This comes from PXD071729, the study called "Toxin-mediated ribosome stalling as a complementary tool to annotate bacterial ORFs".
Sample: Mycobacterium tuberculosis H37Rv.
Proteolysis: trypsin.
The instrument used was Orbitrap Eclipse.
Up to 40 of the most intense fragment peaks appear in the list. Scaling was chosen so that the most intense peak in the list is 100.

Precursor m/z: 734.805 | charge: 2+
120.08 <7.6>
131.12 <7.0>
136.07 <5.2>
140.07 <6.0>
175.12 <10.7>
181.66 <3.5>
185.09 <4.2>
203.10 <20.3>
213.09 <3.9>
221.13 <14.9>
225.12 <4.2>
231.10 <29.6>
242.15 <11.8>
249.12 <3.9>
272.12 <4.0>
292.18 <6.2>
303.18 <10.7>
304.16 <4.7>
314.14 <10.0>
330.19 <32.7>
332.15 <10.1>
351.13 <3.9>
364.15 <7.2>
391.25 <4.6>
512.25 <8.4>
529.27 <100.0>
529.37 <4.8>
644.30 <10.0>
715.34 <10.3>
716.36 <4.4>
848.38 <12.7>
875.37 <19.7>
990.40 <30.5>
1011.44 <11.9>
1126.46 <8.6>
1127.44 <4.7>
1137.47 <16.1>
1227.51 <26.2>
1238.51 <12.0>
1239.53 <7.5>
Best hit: TETFDC(cam)ADPEQR
P(correct): 99%
Next best: none found
Formula: C59H89N17O25S
Backbone bonds with an ion: 9 of 11
Organism: Mycobacterium tuberculosis
Observed mass: 1467.595 Da
Matched peaks:
120.08  F immonium
175.12  y(1)
203.10  a(2)
213.09  b(2)-18
221.13  int TF-28
231.10  b(2)
249.12  int TF
303.18  y(2)
314.14  b(3)-18
332.15  b(3)
364.15  int TFD
512.25  y(4)-17
529.27  y(4)
644.30  y(5)
715.34  y(6)
875.37  y(7)
990.40  y(8)
1137.47  y(9)
1238.51  y(10)